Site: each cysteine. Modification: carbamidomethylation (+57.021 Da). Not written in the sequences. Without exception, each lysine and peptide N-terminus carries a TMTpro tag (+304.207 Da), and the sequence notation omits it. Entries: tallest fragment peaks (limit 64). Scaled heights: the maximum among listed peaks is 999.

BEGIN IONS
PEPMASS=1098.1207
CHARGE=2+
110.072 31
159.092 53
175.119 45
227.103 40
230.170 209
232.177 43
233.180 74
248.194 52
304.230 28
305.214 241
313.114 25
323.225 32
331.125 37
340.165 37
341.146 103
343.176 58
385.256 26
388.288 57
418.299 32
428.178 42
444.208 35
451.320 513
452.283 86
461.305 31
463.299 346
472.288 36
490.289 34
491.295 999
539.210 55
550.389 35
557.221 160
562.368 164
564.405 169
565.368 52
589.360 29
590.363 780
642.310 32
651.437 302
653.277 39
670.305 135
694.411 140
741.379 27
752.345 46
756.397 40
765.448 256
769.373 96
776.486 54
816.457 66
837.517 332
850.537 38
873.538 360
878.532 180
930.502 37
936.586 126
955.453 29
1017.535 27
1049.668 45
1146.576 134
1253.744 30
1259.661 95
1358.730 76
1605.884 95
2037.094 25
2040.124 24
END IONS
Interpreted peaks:
y1 +K 451.32
y2 +I 564.41
y3 +S 651.44
y4 +W 837.52
y5 +V 936.59
y6 +I 1049.67
y11 1605.88
b1 +W 491.30
b2 +V 590.36
b4 +PE 816.46
b5 +N 930.50
b6 +S 1017.54
b7 +E 1146.58
b8 +I 1259.66
b9 +V 1358.73
a1 463.30
a2 562.37
PE internal 227.10
ENS-H2O internal 313.11
ENS internal 331.13
PEN internal 341.15
PENS internal 428.18
NSEI internal 444.21
PENSE internal 557.22
PENSEI internal 670.31
imm(W) 159.09
cleaved tag 305.21
Sequence: WVPENSEIVWSIK 99%
Molecular formula: C91[13C]14H161N19[15N]4O27
Calculated mass: 2194.2283 Da
Precursor error: -0.7 ppm
Explained intensity: 67%
Bonds covered: 11 of 12
Protein: AP-1 complex subunit mu-1 (AP1M1, Q9BXS5)
Residues: 334-346
Species: Homo sapiens
Residues whose order the peaks leave open: P3-E4

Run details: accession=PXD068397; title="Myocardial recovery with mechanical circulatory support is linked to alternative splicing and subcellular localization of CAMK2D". Source organism: Homo sapiens. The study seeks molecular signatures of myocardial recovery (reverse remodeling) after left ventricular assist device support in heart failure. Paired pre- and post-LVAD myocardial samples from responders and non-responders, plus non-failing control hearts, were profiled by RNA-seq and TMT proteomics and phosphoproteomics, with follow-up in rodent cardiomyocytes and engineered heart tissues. Heart tissue reduced/alkylated (TCEP, chloroacetamide), SP3 Lys-C/trypsin digestion, TiO2 then Fe-NTA phosphopeptide enrichment, TMTpro labelling, high-pH reversed-phase fractionation into 12 fractions, nanoLC C18 on Q Exactive HF-X, DDA top15 HCD. Digested with trypsin. Mass spectrometer: Q Exactive HF-X. Fragments with a clear isotope pattern were recalculated as singly charged ions.